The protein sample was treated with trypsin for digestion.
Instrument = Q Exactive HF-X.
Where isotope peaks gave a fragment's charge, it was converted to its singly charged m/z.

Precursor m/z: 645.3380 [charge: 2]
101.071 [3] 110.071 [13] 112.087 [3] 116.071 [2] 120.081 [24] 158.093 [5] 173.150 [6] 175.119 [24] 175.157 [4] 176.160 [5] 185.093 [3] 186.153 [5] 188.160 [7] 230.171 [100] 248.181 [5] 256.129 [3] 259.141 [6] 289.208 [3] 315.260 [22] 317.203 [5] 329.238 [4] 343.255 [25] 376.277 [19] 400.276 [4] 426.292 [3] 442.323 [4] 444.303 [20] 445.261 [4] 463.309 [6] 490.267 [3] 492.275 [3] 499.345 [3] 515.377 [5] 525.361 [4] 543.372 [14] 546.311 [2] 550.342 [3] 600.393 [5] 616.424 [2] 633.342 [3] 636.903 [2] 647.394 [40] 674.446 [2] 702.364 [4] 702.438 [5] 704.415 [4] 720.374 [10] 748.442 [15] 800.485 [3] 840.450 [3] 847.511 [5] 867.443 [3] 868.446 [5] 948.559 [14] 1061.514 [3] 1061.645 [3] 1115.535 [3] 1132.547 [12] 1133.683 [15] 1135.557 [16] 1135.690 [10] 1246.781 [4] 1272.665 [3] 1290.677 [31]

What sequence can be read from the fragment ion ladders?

Precursor m/z 645.3380, charge 2+, neutral mass 1288.661 Da.

Series: b; read from: N-terminus; start: a proton (1.007):
b1 317.203: +316.196 = S with the terminal +229.16
b2 445.261: +128.058 = Q
b3 546.311: +101.050 = T
b4 633.342: +87.031 = S
b5 720.374: +87.032 = S
b6 867.443: +147.069 = F
From the last b ion to the whole peptide (MH+ - H2O): 404.22 = a gap, left open

Result: (tmt)-SQTSSF<gap 404.22>, incomplete where a mass is shown.

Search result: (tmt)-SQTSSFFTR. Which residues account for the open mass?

- FTR: calculated 404.217, observed 404.22
Peptide mass: 1288.661 Da (calculated).

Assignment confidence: 0.99
Interpreted peaks: [(175.119, "y1+"), (317.203, "b1+"), (445.261, "b2+"), (546.311, "b3+"), (633.342, "b4+"), (720.374, "b5+"), (867.443, "b6+"), (158.093, "y1-NH3+"), (259.141, "y2-NH3+"), (702.364, "b5-H2O+"), (289.208, "a1+"), (101.071, "imm Q"), (112.087, "imm R-NH3"), (120.081, "imm F"), (230.171, "intact tag")]